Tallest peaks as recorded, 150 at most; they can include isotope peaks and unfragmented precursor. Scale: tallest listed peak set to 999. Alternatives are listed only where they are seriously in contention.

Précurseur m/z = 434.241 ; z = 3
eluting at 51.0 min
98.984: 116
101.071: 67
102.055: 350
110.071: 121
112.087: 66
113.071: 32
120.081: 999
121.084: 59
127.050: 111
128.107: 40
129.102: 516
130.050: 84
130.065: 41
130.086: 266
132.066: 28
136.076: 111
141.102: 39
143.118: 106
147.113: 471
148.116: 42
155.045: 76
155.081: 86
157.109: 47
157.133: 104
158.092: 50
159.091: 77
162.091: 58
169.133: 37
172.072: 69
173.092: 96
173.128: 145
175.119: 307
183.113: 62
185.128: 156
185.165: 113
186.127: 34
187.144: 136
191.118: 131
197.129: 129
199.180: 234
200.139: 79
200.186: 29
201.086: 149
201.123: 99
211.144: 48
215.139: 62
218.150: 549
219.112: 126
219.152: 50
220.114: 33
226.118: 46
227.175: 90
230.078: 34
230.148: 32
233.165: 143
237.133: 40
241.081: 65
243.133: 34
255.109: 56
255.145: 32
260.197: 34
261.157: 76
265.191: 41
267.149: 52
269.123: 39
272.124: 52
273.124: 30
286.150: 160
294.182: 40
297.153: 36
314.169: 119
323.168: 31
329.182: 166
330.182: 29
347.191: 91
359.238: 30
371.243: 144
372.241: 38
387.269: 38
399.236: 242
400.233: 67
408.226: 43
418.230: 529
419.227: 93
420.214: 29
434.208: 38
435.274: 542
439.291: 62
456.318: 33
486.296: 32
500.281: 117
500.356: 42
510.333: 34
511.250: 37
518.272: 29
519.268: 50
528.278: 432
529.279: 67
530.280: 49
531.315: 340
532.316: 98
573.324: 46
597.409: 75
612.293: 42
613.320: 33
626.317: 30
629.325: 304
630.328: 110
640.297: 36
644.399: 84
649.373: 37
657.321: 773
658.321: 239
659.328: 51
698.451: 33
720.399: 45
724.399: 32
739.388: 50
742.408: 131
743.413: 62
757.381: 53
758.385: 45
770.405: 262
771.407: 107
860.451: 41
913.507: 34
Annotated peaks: 147.113 y1 +K; 218.150 y2 +A; 347.191 y3 +E; 418.230 y4 +A; 531.315 y5 +L; 644.399 y6 +L; 286.150 b2 +RE; 399.236 b3 +I; 528.278 b4 +E; 657.321 b5 +E; 770.405 b6 +L; 129.102 y1-H2O; 130.086 y1-NH3; 200.139 y2-H2O; 201.123 y2-NH3; 329.182 y3-H2O; 269.123 b2-NH3; 191.118 b3-H2O++; 511.250 b4-NH3; 640.297 b5-NH3; 371.243 a3; 500.281 a4; 629.325 a5; 742.408 a6; 272.124 int AEA; 314.169 int LAE; 102.055 imm E; 112.087 imm R-NH3; 148.116 y1 isotope; 219.152 y2 isotope; 330.182 y3-H2O isotope; 529.279 b4 isotope; 530.280 b4 2nd isotope; 532.316 y5 isotope; 630.328 a5 isotope; 658.321 b5 isotope; 659.328 b5 2nd isotope; 743.413 a6 isotope; 771.407 b6 isotope
Likeliest peptide: REIEELLAEAK
Estimated confidence: 99%
Other possibilities: -
Elemental formula: C56H97N15O20
Intensity explained: 51%
Backbone bonds with an ion: 9 of 10
Species: Homo sapiens
Measured neutral mass: 1299.701 Da
Order not fixed by the main ion series: R1-E2

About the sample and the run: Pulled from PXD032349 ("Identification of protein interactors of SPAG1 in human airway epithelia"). This one is from Homo sapiens. Protein digestion was performed with trypsin. Acquisition: HCD on Q Exactive HF.